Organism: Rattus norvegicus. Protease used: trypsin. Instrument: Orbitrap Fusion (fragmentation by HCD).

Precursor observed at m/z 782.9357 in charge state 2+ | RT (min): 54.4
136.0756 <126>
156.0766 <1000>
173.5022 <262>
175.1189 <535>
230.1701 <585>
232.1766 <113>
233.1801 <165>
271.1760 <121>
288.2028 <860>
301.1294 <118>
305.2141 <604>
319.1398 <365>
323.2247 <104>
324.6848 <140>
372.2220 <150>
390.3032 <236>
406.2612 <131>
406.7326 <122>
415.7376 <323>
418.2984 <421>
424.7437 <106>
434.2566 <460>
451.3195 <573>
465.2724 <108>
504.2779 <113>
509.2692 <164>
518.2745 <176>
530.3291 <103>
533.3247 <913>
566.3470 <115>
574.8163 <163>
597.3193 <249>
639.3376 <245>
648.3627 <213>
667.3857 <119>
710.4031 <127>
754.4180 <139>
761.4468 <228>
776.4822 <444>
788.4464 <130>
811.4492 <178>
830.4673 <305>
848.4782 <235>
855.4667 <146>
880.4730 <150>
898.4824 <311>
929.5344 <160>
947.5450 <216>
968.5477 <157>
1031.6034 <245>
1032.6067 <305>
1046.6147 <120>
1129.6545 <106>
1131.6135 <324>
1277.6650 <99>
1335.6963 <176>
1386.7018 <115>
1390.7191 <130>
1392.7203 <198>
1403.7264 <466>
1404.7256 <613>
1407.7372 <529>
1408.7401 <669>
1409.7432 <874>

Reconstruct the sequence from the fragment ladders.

The 2+ precursor ion, m/z 782.9357, has neutral mass 1563.857 Da.

Stepping through the y ions from the C-terminus, beginning from water plus a proton (19.018):
y1 175.1189: +156.1011 = R
y2 288.2028: +113.0839 = L/I
y4 530.3291: +242.1263 = perhaps E + L/I (order unknown)
y5 667.3857: +137.0566 = H
y6 754.4180: +87.0323 = S
y7 855.4667: +101.0487 = T
y8 968.5477: +113.0810 = L/I
y9 1131.6135: +163.0658 = Y
From the last y ion to the whole peptide (MH+): 433.25 = E with the terminal +304.21

Take a proton (1.007) as the start and read the b series from the N-terminus:
b1 434.2566: +433.2493 = E with the terminal +304.21
b2 597.3193: +163.0627 = Y
b3 710.4031: +113.0838 = L/I
b4 811.4492: +101.0461 = T
b5 898.4824: +87.0332 = S
b? 1277.6650: +379.1826 = residues not identified by this step
Last b -> MH+ - H2O (whole peptide): 269.19 = perhaps L/I + R (order unknown)

Result: [TMTpro]-EYLTSH<gap 242.1263>LR, incomplete where a mass is shown. L = Leu or Ile.

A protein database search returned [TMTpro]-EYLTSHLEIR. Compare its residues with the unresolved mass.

242.1263 Da is LE, whose residues add up to 242.127.
Peptide mass: 1563.858 Da (calculated).

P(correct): 99%
Fragment assignments: immonium Y = 136.0756, y(1) = 175.1189, y(2)-NH3 = 271.1760, y(2) = 288.2028, tag ion = 305.2141, a(1) = 406.2612, b(1) = 434.2566, b(6)-H2O^2 = 509.2692, b(6)^2 = 518.2745, y(4) = 530.3291, b(7)^2 = 574.8163, b(2) = 597.3193, b(8)^2 = 639.3376, y(5) = 667.3857, b(3) = 710.4031, y(6) = 754.4180, b(4) = 811.4492, y(7) = 855.4667, b(5)-H2O = 880.4730, b(5) = 898.4824, y(8) = 968.5477, y(9) = 1131.6135, b(8) = 1277.6650